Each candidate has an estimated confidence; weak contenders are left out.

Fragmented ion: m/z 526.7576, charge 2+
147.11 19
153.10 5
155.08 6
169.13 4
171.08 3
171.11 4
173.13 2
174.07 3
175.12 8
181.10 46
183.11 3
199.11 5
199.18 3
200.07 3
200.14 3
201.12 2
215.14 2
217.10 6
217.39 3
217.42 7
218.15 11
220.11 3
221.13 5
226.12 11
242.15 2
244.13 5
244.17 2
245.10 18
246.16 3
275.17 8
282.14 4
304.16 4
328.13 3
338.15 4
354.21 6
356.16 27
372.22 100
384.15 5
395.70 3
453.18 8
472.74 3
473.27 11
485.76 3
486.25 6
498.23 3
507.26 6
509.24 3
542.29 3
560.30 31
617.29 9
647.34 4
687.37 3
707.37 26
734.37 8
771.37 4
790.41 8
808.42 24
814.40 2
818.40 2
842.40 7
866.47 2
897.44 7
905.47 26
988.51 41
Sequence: M(ox)PTFSTPGAK (prob. 99%)
Modified residues: oxidation on M1
Bonds covered: 9 of 9
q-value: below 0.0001
From protein: Neuroblast differentiation-associated protein AHNAK (AHNAK, Q09666)
Protein positions: 633-642
Taxon: Homo sapiens
Precursor neutral mass: 1051.501 Da
Order not fixed by the main ion series: none
Peak annotations: 147.11 [y1]; 155.08 [internal PG]; 171.11 [internal PT-CO]; 181.10 [b2-CH4SO]; 199.11 [internal PT]; 200.14 [y2-H2O]; 201.12 [y2-NH3]; 217.10 [a2]; 218.15 [y2]; 226.12 [internal PGA]; 245.10 [b2]; 275.17 [y3]; 282.14 [b3-CH4SO]; 328.13 [b3-H2O]; 354.21 [y4-H2O]; 372.22 [y4]; 395.70 [y8-H2O²⁺]; 473.27 [y5]; 542.29 [y6-H2O]; 560.30 [y6]; 617.29 [b6-CH4SO]; 707.37 [y7]; 771.37 [b8-CH4SO]; 790.41 [y8-H2O]; 808.42 [y8]; 842.40 [b9-CH4SO]; 905.47 [y9]

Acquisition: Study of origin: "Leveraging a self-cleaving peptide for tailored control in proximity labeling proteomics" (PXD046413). Sample species: Homo sapiens. The sample: material: cells; extract: streptavidin pull-down of biotinylated proteins. Digested with trypsin. Instrument used: Q Exactive HF. The peak lists were processed by MaxQuant, which moves fragments of known charge to their 1+ m/z.